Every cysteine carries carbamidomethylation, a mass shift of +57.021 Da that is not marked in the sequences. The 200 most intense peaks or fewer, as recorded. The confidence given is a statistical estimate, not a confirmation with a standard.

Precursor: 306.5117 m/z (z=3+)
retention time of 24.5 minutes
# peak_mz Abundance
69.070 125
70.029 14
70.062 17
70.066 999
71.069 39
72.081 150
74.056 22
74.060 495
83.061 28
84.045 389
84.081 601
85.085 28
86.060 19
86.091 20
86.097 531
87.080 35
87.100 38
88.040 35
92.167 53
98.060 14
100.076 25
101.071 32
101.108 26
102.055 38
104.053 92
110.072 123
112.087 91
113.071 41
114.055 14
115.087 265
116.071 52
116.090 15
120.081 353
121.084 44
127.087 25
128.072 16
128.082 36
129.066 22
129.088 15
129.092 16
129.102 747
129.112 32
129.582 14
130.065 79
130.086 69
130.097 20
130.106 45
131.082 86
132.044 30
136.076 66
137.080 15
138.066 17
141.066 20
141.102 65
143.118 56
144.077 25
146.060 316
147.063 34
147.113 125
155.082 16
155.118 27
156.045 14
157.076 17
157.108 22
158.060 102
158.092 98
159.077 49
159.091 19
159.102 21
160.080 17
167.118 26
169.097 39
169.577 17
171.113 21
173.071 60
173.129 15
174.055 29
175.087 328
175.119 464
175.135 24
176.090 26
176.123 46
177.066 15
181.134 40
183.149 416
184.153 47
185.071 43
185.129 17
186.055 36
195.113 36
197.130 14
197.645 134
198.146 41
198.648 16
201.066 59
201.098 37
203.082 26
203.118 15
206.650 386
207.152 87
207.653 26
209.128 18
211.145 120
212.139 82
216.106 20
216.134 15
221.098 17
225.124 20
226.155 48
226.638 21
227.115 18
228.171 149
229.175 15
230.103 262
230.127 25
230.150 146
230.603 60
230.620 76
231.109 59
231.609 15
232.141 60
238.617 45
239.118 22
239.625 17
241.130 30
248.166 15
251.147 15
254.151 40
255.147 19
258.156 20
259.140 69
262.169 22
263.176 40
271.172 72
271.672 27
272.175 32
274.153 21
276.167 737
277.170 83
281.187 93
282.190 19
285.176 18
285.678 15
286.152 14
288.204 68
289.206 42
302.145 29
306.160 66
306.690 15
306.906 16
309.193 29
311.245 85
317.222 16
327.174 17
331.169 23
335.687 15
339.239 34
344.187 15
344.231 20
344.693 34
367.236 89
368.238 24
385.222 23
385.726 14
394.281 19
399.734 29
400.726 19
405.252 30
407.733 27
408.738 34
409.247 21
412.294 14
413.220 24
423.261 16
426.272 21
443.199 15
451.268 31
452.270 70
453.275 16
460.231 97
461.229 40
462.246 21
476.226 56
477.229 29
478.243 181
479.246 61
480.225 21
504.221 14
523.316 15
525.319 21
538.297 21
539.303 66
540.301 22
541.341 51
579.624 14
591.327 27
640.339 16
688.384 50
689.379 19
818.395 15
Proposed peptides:
#1 TKPIW(ox)TR	0.90
PTMs: oxidation on W5; Calculated mass: 916.5131 Da; Explained intensity: 37%; Bond coverage: 6 of 6; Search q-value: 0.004; Residues the ladder does not order: none
Peak labels: 175.12 -> y1, 276.17 -> y2, 478.24 -> y3, 239.63 -> y3^2+, 591.33 -> y4, 688.38 -> y5, 344.69 -> y5^2+, 408.74 -> y6^2+, 230.15 -> b2, 157.11 -> y1-18, 158.09 -> y1-17, 258.16 -> y2-18, 259.14 -> y2-17, 129.58 -> y2-18^2+, 460.23 -> y3-18, 230.62 -> y3-18^2+, 335.69 -> y5-18^2+, 399.73 -> y6-18^2+, 212.14 -> b2-18, 309.19 -> b3-18, 423.26 -> b4-17, 74.06 -> a1, 339.24 -> int(KPI), 413.22 -> int(PIW(ox)), 70.07 -> imm. P, 84.08 -> imm. K-17, 86.10 -> imm. L/I, 101.11 -> imm. K, 112.09 -> imm. R-17, 129.11 -> imm. R, 159.09 -> imm. W, 71.07 -> imm. P M+1, 85.09 -> imm. K-17 M+1, 87.10 -> imm. L/I M+1, 176.12 -> y1 M+1, 277.17 -> y2 M+1, 479.25 -> y3 M+1

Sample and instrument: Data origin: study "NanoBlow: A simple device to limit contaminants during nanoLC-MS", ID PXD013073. The sample originates from Mus musculus. Proteolysis: trypsin. Mass spectrometer Q Exactive, fragmentation HCD.